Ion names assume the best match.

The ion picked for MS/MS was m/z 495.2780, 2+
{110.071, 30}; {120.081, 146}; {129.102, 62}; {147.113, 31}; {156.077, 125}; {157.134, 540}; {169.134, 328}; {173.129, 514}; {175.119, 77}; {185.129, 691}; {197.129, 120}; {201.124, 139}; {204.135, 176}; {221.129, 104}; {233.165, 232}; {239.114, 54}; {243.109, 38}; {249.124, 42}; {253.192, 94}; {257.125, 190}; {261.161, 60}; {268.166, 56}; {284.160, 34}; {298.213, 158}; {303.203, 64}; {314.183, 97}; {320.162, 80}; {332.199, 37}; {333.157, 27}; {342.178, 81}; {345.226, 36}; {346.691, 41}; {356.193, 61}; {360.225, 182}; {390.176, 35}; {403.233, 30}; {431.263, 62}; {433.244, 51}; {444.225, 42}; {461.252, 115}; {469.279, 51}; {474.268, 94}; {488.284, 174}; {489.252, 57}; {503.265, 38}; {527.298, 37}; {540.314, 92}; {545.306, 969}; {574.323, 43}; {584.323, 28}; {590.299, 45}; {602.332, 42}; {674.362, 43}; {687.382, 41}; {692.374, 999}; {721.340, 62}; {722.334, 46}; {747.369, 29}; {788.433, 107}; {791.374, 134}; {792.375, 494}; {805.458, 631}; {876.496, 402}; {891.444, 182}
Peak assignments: 147.113: y1 +K | 204.135: y2 +G | 433.244: y4 +QT | 185.129: b2 +AL | 298.213: b3 +L | 129.102: y1-H2O | 157.134: a2
Leading candidate: ALLC[Carbamidomethyl]VQTGK
Certainty: tentative, 40%
Competing matches: another sequence or form - tentative, 60%

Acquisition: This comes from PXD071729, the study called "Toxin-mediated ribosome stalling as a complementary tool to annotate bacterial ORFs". Origin (species): Mycobacterium tuberculosis H37Rv. Proteolysis was carried out with trypsin. The experiment used Orbitrap Eclipse as its mass spectrometer.